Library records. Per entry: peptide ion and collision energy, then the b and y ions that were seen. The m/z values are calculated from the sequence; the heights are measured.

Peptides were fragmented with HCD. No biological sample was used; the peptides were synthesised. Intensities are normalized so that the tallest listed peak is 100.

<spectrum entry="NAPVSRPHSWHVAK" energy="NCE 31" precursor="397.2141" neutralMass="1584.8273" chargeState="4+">
<x>147.113 159.113 186.087 218.150 227.642 283.140 317.218 364.198 378.193 402.216 435.239 454.277 467.590 481.254 559.304 602.820 640.357 652.355 727.389</x>
<rel_int>73 2 31 67 4 5 32 7 4 23 61 19 38 19 6 100 12 76 16</rel_int>
<annotation>"y1" "y3(2+)" "b2" "y2" "y4(2+)" "b3" "y3" "y6(2+)" "b10(3+)" "y10(3+)" "y11(3+)" "y4" "y12(3+)" "y8(2+)" "y9(2+)" "y10(2+)" "y5" "y11(2+)" "y6"</annotation>
</spectrum>

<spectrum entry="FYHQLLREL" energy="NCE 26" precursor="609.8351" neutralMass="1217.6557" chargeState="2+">
<x>132.102 261.145 311.139 417.246 448.198 454.769 479.767 530.330 536.301 544.288 576.257 643.414 689.341 771.472 802.425 908.531 958.526 1071.595 1087.568</x>
<rel_int>1 1 3 8 22 100 8 11 16 11 8 20 5 38 4 24 1 2 1</rel_int>
<annotation>"y1" "y2" "b2" "y3" "b3" "y7(2+)" "b7(2+)" "y4" "y8(2+)" "b8(2+)" "b4" "y5" "b5" "y6" "b6" "y7" "b7" "y8" "b8"</annotation>
</spectrum>

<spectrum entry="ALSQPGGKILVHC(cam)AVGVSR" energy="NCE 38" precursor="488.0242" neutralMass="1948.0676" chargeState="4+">
<x>175.119 185.128 262.151 361.219 418.241 443.222 478.262 492.756 517.293 549.298 554.293 588.346 605.840 669.887 698.398 726.909 748.377 775.435 885.436 984.504 1097.588 1210.672</x>
<rel_int>34 37 11 4 44 35 4 7 79 9 9 58 9 4 11 26 100 57 100 56 62 21</rel_int>
<annotation>"y1" "b2" "y2" "y3" "y4" "y8(2+)" "b14(3+)" "y9(2+)" "y15(3+)" "y10(2+)" "b6" "y6" "y11(2+)" "y12(2+)" "y13(2+)" "y14(2+)" "y7" "y15(2+)" "y8" "y9" "y10" "y11"</annotation>
</spectrum>

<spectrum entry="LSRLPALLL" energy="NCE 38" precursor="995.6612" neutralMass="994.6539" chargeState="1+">
<x>201.123 245.186 357.224 470.309 526.360 638.398 639.444 751.482 795.545 864.567 882.577</x>
<rel_int>10 3 90 19 19 10 4 19 5 17 100</rel_int>
<annotation>"b2" "y2" "b3" "b4" "y5" "b6" "y6" "b7" "y7" "b8" "y8"</annotation>
</spectrum>

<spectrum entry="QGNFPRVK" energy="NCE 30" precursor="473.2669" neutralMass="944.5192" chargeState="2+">
<x>147.113 186.087 246.181 250.171 300.130 323.705 350.680 380.727 400.214 402.282 409.238 499.335 646.404 700.353 760.446 799.421 817.468</x>
<rel_int>20 8 4 2 6 5 3 4 28 8 6 100 19 1 22 3 16</rel_int>
<annotation>"y1" "b2" "y2" "y4(2+)" "b3" "y5(2+)" "b6(2+)" "y6(2+)" "b7(2+)" "y3" "y7(2+)" "y4" "y5" "b6" "y6" "b7" "y7"</annotation>
</spectrum>

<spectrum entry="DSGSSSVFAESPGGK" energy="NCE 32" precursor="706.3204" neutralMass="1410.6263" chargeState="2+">
<x>147.113 203.066 204.134 260.088 261.156 347.120 358.208 434.152 445.241 521.184 574.283 620.252 645.320 767.321 792.389 838.358 891.457 978.489 1065.521 1152.553 1209.575</x>
<rel_int>2 16 5 8 8 13 100 4 53 4 22 2 42 1 100 1 25 29 25 6 7</rel_int>
<annotation>"y1" "b2" "y2" "b3" "y3" "b4" "y4" "b5" "y5" "b6" "y6" "b7" "y7" "b8" "y8" "b9" "y9" "y10" "y11" "y12" "y13"</annotation>
</spectrum>

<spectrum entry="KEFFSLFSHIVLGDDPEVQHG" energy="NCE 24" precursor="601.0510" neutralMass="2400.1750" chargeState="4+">
<x>213.098 220.616 258.145 333.664 341.157 391.177 440.225 448.691 562.282 569.268 611.645 618.824 639.314 666.321 666.330 668.358 724.900 752.398 753.411 810.925 868.438 916.965 981.486</x>
<rel_int>9 1 1 100 6 10 21 1 4 17 5 9 2 24 24 26 22 3 9 20 74 2 4</rel_int>
<annotation>"y2" "y4(2+)" "b2" "y6(2+)" "y3" "y7(2+)" "y4" "y8(2+)" "b9(2+)" "y5" "b16(3+)" "b10(2+)" "b5" "y6" "y18(3+)" "b11(2+)" "b12(2+)" "b6" "b13(2+)" "b14(2+)" "b15(2+)" "b16(2+)" "b17(2+)"</annotation>
</spectrum>

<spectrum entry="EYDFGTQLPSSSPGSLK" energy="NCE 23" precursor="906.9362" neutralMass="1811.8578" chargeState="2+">
<x>147.113 260.197 293.113 347.229 404.250 408.140 501.303 555.209 588.335 601.325 612.230 629.836 675.367 703.370 713.278 760.883 762.399 841.336 859.452 954.420 972.536 1051.473 1100.595 1138.505 1201.642 1225.537 1258.664 1312.569 1405.732 1520.759 1553.675 1666.760</x>
<rel_int>2 2 1 1 1 6 15 3 6 1 3 1 2 7 5 5 3 9 100 32 23 1 10 1 5 1 12 2 3 1 1 1</rel_int>
<annotation>"y1" "y2" "b2" "y3" "y4" "b3" "y5" "b4" "y6" "y12(2+)" "b5" "y13(2+)" "y7" "y14(2+)" "b6" "y15(2+)" "y8" "b7" "y9" "b8" "y10" "b9" "y11" "b10" "y12" "b11" "y13" "b12" "y14" "y15" "b15" "b16"</annotation>
</spectrum>

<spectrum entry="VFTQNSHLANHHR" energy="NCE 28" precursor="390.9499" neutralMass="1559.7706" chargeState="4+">
<x>156.593 175.119 225.122 247.144 282.143 295.491 312.178 317.662 324.502 362.516 374.204 405.203 438.885 442.734 449.237 486.250 487.908 543.271 563.280 607.300 634.317 657.824 747.401 884.460 971.492 1085.535</x>
<rel_int>3 29 8 13 3 1 26 5 1 1 12 7 45 28 13 27 15 100 22 47 42 61 25 6 3 3</rel_int>
<annotation>"y2(2+)" "y1" "y3(2+)" "b2" "y4(2+)" "y7(3+)" "y2" "y5(2+)" "y8(3+)" "y9(3+)" "y6(2+)" "y10(3+)" "y11(3+)" "y7(2+)" "y3" "y8(2+)" "y12(3+)" "y9(2+)" "y4" "y10(2+)" "y5" "y11(2+)" "y6" "y7" "y8" "y9"</annotation>
</spectrum>